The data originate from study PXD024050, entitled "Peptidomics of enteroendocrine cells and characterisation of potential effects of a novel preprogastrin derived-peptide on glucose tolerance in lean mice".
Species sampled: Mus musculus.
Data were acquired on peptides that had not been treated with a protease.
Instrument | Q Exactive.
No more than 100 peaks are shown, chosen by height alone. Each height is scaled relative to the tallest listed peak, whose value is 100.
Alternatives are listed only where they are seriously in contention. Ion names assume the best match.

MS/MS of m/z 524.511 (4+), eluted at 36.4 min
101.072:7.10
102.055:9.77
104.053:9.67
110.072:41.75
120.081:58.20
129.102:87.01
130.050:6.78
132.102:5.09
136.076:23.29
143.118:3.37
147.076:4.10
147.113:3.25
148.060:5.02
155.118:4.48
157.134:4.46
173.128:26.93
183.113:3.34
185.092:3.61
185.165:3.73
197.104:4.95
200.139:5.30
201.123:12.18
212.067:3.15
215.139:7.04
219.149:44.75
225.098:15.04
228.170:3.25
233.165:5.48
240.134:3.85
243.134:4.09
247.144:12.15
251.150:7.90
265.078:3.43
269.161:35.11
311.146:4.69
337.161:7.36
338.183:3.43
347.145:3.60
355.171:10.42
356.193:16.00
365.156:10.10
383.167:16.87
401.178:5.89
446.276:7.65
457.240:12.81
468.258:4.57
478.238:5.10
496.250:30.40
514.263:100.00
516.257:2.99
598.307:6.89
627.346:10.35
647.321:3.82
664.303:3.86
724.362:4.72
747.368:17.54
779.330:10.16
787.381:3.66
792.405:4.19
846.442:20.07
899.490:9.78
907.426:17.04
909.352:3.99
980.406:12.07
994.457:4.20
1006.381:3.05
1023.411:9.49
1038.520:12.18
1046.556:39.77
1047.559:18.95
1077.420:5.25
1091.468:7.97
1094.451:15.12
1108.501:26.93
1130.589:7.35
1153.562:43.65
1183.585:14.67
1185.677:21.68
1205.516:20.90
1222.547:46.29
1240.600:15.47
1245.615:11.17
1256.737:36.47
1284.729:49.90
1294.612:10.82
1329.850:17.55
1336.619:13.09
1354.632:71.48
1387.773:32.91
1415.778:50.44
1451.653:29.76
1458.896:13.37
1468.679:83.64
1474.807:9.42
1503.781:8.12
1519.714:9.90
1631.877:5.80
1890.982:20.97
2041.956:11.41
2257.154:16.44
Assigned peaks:
y1 +L: 132.102
y2 +H: 269.161
y3 +S: 356.193
y4 +T: 457.240
y5 +G: 514.263
y6 +L: 627.346
b2 +FV: 247.144
b4 +KA: 446.276
b10: 1153.562
b11 +S: 1240.600
b12 +N: 1354.632
b13 +N: 1468.679
y2-H2O: 251.150
y3-H2O: 338.183
y5-H2O: 496.250
y7-NH3: 724.362
b12-H2O: 1336.619
b13-NH3: 1451.653
a2: 219.149
internal SH-CO: 197.104
internal KA: 200.139
internal SH: 225.098
internal VK: 228.170
internal GTSH: 383.167
immonium E: 102.055
immonium H: 110.072
immonium F: 120.081
immonium Y: 136.076
Proposed peptide: FVKAGSRYEDSNNLGTSHL, probability 99%
Modified residues: none
Chemical formula: C90H139N27O31
Calculated mass: 2094.0130 Da
Explained intensity: 44%
Bond coverage: 11 of 18
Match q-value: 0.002
Protein: Cytochrome b-c1 complex subunit 2, mitochondrial (Uqcrc2, Q9DB77)
Location: 64-82
Organism: Mus musculus
Observed mass: 2094.015 Da